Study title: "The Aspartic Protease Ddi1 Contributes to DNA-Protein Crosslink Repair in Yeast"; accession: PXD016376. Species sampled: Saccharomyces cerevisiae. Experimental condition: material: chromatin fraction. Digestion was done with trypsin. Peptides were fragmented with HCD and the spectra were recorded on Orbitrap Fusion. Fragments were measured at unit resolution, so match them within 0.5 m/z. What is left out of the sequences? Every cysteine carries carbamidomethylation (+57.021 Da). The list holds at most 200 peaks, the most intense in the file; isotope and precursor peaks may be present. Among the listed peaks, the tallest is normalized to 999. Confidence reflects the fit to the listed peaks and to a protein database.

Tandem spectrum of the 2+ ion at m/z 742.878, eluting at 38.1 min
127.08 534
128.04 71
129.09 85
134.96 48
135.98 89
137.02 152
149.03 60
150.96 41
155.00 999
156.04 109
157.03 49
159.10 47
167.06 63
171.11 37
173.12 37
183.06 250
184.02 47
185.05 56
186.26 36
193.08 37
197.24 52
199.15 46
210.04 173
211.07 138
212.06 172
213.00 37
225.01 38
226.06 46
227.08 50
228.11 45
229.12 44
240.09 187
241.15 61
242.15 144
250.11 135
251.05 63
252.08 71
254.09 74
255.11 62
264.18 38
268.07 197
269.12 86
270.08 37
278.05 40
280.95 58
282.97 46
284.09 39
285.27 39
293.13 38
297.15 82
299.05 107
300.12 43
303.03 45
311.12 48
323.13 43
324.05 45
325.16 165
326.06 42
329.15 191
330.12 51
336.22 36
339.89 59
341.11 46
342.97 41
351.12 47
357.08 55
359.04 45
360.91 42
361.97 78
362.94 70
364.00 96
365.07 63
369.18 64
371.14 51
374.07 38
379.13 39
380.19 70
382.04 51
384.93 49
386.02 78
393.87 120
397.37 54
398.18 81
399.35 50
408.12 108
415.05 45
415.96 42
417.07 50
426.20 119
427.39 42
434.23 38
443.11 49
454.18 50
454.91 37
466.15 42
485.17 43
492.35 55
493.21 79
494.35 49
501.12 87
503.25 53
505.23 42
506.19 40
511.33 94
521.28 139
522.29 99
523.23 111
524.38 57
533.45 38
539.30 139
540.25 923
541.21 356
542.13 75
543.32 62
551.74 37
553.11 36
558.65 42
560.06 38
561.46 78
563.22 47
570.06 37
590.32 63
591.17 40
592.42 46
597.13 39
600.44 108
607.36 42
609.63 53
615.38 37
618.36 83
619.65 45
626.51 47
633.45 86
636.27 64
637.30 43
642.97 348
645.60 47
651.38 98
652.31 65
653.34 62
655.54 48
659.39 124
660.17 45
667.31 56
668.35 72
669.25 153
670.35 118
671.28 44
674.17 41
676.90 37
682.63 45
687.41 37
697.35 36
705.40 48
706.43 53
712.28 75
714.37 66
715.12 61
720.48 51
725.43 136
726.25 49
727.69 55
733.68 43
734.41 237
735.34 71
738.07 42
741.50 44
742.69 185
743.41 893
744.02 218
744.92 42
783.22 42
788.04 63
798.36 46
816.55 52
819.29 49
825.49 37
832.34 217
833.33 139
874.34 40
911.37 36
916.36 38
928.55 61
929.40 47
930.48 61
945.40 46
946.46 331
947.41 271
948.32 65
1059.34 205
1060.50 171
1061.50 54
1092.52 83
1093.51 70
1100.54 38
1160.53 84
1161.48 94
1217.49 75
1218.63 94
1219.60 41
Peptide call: GPIGTLNYEPNSSK[Label:13C(6)15N(2)]
ID confidence: 99%
Backbone bonds with an ion: 10 of 13
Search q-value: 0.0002
Protein: Plasma membrane-associated coenzyme Q6 reductase PGA3 (PGA3, Q12746)
Measured neutral mass: 1483.741 Da
Order not fixed by the main ion series: G1-I3, S13-K14
Fragment matches: 127.08 -> a2; 135.98 -> imm. Y; 137.02 -> b2-H2O or y1-H2O; 155.00 -> b2 or y1; 240.09 -> a3; 242.15 -> y2; 250.11 -> b3-H2O; 268.07 -> b3; 297.15 -> a4; 311.12 -> y3-H2O; 325.16 -> b4; 329.15 -> y3; 398.18 -> a5; 426.20 -> b5; 427.39 -> b5 M+1; 443.11 -> y4; 511.33 -> a6; 521.28 -> b6-H2O; 523.23 -> y5-NH3; 539.30 -> b6; 540.25 -> y5; 541.21 -> y5 M+1; 636.27 -> b7-NH3; 669.25 -> y6; 798.36 -> b8-H2O; 832.34 -> y7; 833.33 -> y7 M+1; 945.40 -> b9; 946.46 -> y8; 1059.34 -> y9; 1060.50 -> y9 M+1; 1160.53 -> y10